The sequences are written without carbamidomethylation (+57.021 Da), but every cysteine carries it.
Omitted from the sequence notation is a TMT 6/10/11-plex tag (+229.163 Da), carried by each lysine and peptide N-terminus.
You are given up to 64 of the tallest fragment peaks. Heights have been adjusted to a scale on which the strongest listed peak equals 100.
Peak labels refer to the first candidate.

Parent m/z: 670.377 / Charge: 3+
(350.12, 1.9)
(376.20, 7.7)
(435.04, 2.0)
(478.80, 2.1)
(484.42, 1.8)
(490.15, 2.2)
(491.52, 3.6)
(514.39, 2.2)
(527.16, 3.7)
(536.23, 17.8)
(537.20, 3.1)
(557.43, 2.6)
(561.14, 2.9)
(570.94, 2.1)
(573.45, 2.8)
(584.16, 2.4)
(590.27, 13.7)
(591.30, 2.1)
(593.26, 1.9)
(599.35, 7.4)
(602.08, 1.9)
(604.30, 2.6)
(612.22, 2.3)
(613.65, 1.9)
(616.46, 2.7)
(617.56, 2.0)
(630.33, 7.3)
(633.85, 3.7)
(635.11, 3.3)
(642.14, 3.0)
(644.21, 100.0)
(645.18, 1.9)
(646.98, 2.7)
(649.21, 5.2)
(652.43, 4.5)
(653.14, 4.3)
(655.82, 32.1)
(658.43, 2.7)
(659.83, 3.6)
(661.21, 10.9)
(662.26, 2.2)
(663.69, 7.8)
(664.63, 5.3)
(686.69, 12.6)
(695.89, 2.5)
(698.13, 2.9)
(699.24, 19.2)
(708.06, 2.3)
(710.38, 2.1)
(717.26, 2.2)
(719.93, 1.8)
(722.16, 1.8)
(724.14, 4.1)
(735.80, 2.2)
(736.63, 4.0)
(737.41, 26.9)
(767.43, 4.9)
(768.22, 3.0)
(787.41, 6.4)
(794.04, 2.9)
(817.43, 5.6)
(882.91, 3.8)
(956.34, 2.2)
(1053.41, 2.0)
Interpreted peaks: 376.20 (y1) | 536.23 (y2) | 699.24 (y3) | 956.34 (y6) | 514.39 (y7 2+) | 1053.41 (b8) | 655.82 (b11 2+) | 737.41 (b12 2+) | 590.27 (b10-H2O 2+) | 537.20 (y2 isotope)
First choice: LQLPSDVASGLYCK
Confidence in the match: 99%
Other contenders: none
PTMs: only the fixed ones; Molecular formula: C84[13C]8H151N19[15N]2O26S; Cleavages seen: 5 of 13; Protein match: Methyl-CpG-binding domain protein 1 (Mbd1, Q9Z2E2); Residues: 214-227; Species: Mus musculus; Neutral mass: 2008.109 Da; Order taken from the database: L1-V7, S9-L11

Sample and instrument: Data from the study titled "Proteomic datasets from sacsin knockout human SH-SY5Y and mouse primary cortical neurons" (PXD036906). This one is from Mus musculus. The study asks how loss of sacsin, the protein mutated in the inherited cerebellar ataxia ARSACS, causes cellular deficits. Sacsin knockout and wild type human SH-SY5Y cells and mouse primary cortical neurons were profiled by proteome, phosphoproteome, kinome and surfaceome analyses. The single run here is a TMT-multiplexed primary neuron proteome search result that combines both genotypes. For digestion, trypsin was used. The fragments were produced by CID. Fragment tolerance: 0.5 m/z.